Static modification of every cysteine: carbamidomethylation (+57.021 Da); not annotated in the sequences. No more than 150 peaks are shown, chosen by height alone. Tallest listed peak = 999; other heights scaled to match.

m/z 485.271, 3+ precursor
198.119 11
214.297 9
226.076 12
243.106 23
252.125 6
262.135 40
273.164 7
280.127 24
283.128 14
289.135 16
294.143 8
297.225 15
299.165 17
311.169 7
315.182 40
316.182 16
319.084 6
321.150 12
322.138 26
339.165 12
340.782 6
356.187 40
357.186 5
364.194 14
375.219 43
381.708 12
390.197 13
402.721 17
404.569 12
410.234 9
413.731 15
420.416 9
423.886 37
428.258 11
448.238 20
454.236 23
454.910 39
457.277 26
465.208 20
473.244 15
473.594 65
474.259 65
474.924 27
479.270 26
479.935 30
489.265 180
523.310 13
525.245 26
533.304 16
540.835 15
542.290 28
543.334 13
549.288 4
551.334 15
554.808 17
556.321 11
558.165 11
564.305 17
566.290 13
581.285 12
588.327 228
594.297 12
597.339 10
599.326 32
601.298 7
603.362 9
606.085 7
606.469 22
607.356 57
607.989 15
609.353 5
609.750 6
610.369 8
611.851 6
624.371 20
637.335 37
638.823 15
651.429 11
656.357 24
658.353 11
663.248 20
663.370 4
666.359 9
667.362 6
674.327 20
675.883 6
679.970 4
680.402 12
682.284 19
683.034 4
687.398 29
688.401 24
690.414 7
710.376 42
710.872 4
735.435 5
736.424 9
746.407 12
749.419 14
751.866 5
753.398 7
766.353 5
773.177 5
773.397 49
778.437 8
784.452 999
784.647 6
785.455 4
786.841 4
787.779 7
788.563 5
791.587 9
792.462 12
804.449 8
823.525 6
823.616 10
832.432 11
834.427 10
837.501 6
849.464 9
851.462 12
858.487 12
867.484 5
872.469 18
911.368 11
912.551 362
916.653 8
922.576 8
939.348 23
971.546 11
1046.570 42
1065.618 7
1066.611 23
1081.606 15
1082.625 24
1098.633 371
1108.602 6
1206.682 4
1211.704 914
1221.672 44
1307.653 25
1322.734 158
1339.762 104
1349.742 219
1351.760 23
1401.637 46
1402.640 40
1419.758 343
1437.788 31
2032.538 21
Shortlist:
#1 NQLWKPVVNIDK (firm, 99%)
Modified residues: none | Elemental formula: C67H108N18O18 | Bond coverage: 10 of 11 | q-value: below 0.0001 | Protein: Large ribosomal subunit protein uL15 (PDIGIT_LOCUS4917, A0A9W4UA49) | Residues: 66-77 | Species: Periconia digitata | Order not fixed by the main ion series: D11-K12
Assignments: 262.14 = y2; 375.22 = y3; 489.27 = y4; 588.33 = y5; 687.40 = y6; 784.45 = y7; 912.55 = y8; 1098.63 = y9; 1211.70 = y10; 1339.76 = y11; 243.11 = b2; 356.19 = b3; 1081.61 = y9-NH3; 597.34 = y10-H2O^2+; 1322.73 = y11-NH3; 226.08 = b2-NH3; 339.17 = b3-NH3; 525.25 = b4-NH3; 749.42 = b6-H2O; 849.46 = b7-NH3; 479.27 = precursor-H2O^3+; 410.23 = int. PVVN; 556.32 = int. QLWK; 688.40 = y6 iso1; 785.46 = y7 iso1

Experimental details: Species of origin: Periconia digitata. Mycelium ground in liquid nitrogen, sequential Tris/NaCl/urea/guanidine extraction, reduction, alkylation, trypsin digestion, C18 cleanup; nanoUHPLC timsTOF Pro PASEF DDA, Aurora C18 column, 57 min gradient. Experimental condition: strain: Y3 (CNCM I-4278); material: mycelium. Protease used: trypsin. Mass spectrometer: timsTOF Pro.